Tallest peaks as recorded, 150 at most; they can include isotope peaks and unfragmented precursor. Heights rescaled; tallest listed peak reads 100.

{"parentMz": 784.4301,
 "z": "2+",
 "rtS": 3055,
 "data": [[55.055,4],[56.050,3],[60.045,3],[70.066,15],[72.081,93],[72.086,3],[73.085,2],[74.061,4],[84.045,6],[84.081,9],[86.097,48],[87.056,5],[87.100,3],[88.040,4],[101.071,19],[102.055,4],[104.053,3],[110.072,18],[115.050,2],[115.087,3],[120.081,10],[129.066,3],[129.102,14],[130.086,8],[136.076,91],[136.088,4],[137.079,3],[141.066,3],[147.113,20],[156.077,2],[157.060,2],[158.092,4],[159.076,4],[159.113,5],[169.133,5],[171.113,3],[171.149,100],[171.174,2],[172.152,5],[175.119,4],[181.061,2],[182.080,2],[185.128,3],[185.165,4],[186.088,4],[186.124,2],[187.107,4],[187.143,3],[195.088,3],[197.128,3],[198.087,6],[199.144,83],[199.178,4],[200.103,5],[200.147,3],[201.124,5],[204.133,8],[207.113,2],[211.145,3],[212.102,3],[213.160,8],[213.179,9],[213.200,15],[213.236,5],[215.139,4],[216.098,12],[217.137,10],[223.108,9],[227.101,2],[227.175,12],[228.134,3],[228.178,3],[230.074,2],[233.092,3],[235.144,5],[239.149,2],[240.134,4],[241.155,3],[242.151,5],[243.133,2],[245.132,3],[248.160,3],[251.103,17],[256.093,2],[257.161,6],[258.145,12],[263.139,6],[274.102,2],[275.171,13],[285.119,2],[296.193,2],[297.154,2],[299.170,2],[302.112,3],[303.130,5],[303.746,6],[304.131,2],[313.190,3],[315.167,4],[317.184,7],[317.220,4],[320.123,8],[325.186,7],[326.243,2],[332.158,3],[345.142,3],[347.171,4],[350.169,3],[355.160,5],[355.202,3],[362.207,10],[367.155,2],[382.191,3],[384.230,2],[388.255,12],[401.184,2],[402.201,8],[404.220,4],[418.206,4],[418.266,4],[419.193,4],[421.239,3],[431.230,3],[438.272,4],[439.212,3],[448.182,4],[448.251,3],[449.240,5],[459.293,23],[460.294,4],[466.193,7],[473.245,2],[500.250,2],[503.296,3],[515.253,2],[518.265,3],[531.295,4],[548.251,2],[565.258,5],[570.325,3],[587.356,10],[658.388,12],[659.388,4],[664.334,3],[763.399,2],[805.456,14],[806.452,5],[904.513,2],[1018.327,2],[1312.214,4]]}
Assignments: {"147.113": "y1 +K", "275.171": "y2 +Q", "388.255": "y3 +L", "459.293": "y4 +A", "587.356": "y5 +Q", "658.388": "y6 +A", "805.456": "y7 +F", "199.144": "b2 +VV", "362.207": "b3 +Y", "449.240": "b4 +S", "664.334": "b6 +SQ", "763.399": "b7 +V", "129.102": "y1-H2O", "130.086": "y1-NH3", "257.161": "y2-H2O", "258.145": "y2-NH3", "570.325": "y5-NH3", "431.230": "b4-H2O", "518.265": "b5-H2O", "171.149": "a2", "185.128": "int AL", "198.087": "int SQ-H2O", "200.103": "int AQ", "216.098": "int SQ", "223.108": "int YS-CO", "228.134": "int QV", "233.092": "int YS-H2O", "235.144": "int VY-CO", "242.151": "int LQ", "251.103": "int YS", "263.139": "int VY", "285.119": "int SSQ-H2O", "297.154": "int SQV-H2O", "303.130": "int SSQ", "315.167": "int SQV", "332.158": "int VYS-H2O", "347.171": "int FAQ", "350.169": "int VYS", "402.201": "int SSQV", "418.206": "int FAQA", "466.193": "int YSSQ", "60.045": "immonium S", "72.081": "immonium V", "84.045": "immonium Q-NH3", "84.081": "immonium K-NH3", "86.097": "immonium L/I", "101.071": "immonium Q", "120.081": "immonium F", "136.076": "immonium Y", "73.085": "immonium V iso1", "87.100": "immonium L/I iso1", "137.079": "immonium Y iso1", "172.152": "a2 iso1", "200.147": "b2 iso1", "304.131": "int SSQ iso1", "460.294": "y4 iso1", "659.388": "y6 iso1"}
Likeliest peptide: VVYSSQVFAQALQK [0.99]
PTMs: none
Molecular formula: C72H114N18O21
Monoisotopic mass: 1566.8406 Da
Precursor mass error: +3.2 ppm
Bonds covered: 11 of 13
Measured neutral mass: 1566.846 Da
Order not shown by the fragments: S5-Q6

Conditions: The origin of the sample is Fructobacillus tropaeoli. Sample conditions: strain: CRL 2034; material: cell-free extract; medium: MRSf; time: 24 h growth; extract: size-exclusion chromatography selenium peak fraction, trypsin digest. Protease for the digest: trypsin. Measured on Q Exactive HF (HCD).